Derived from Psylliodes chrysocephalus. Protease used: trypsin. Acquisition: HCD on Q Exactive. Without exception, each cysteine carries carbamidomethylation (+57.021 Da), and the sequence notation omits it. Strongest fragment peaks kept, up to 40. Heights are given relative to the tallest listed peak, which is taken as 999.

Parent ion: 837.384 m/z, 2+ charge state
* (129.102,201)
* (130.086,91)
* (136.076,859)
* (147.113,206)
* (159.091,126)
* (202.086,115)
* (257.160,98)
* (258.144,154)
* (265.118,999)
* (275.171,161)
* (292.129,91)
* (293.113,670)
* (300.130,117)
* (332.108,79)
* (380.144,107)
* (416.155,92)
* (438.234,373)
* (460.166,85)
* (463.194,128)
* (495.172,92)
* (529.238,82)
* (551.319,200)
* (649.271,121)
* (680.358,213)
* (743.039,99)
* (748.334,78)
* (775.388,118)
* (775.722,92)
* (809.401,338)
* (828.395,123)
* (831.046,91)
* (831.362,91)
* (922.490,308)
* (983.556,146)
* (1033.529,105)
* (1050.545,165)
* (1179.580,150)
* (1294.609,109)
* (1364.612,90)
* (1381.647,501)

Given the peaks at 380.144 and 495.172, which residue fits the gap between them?
The residue matching the gap of 115.028 is aspartate (D), residue mass 115.027.

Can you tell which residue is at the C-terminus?
That is lysine (K).

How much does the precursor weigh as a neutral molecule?
A neutral mass of 1672.753 Da follows from (m/z − 1.00728) × 2.

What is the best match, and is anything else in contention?
YESDEQLEELYQK
Chance of being right: 0.99

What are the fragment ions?
y1-H2O at 129.10, y1-NH3 at 130.09, immonium Y at 136.08, y1 at 147.11, y2-H2O at 257.16, y2-NH3 at 258.14, a2 at 265.12, y2 at 275.17, int(YQ) at 292.13, b2 at 293.11, int(ESD) at 332.11, b3 at 380.14, y3 at 438.23, int(SDEQ) at 460.17, b4 at 495.17, y4 at 551.32, y5 at 680.36, y6 at 809.40, y7 at 922.49, y8-NH3 at 1033.53, y8 at 1050.55, y9 at 1179.58, y10 at 1294.61, y11-NH3 at 1364.61, y11 at 1381.65

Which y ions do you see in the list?
y1, y2, y3, y4, y5, y6, y7, y8, y9, y10 and y11.

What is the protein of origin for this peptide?
Eukaryotic translation initiation factor 2 subunit 1 (PSYICH_LOCUS557, A0A9P0G7B4), residues 120 to 132.

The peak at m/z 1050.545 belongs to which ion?
The peak at m/z 1050.545 is the ion y8, which here means the last 8 residues (QLEELYQK), charge 1+.